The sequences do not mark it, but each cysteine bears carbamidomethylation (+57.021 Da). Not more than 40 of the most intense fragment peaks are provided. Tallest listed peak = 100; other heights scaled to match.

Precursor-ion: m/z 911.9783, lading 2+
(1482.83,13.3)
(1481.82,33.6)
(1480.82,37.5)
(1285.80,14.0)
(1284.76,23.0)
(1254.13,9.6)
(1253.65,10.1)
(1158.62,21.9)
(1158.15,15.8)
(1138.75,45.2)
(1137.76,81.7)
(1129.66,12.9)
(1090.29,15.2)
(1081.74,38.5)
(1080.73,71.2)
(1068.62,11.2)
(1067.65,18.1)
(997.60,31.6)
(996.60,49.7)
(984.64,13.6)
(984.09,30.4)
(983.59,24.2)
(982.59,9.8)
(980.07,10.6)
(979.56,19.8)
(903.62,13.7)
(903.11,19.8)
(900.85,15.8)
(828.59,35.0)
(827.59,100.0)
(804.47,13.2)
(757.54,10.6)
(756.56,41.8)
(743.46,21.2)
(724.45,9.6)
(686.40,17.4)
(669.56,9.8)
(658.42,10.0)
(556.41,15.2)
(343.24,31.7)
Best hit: VFEYFGPGVASLNVPAR [0.99]
Mods: none
Precursor mass error: +0.4 ppm
Protein match: Aconitate hydratase A (BAE27_13930, A0A1E7YSY6)
Residues: 191-207
Species: Acidithiobacillus caldus
Order not shown by the fragments: V1-E3, G8-V9, N13-V14, P15-R17
Ions assigned: 343.24 y3 | 556.41 y5 | 669.56 y6 | 756.56 y7 | 827.59 y8 | 983.59 y10 | 1080.73 y11 | 1137.76 y12 | 1284.76 y13 | 724.45 y14++ | 686.40 b5 | 743.46 b6 | 996.60 b9 | 1067.65 b10 | 1480.82 b14 | 658.42 a5 | 903.11 p-H2O++ | 757.54 y7 iso1 | 828.59 y8 iso1 | 997.60 b9 iso1 | 1068.62 b10 iso1 | 1081.74 y11 iso1 | 1138.75 y12 iso1 | 1285.80 y13 iso1 | 1481.82 b14 iso1

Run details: The sample comes from Acidithiobacillus caldus. Experimental condition: material: planktonic cells. Proteins were cut into peptides with trypsin. For these measurements the instrument was LTQ Orbitrap Elite. Expect fragment mass errors of up to 0.5 m/z.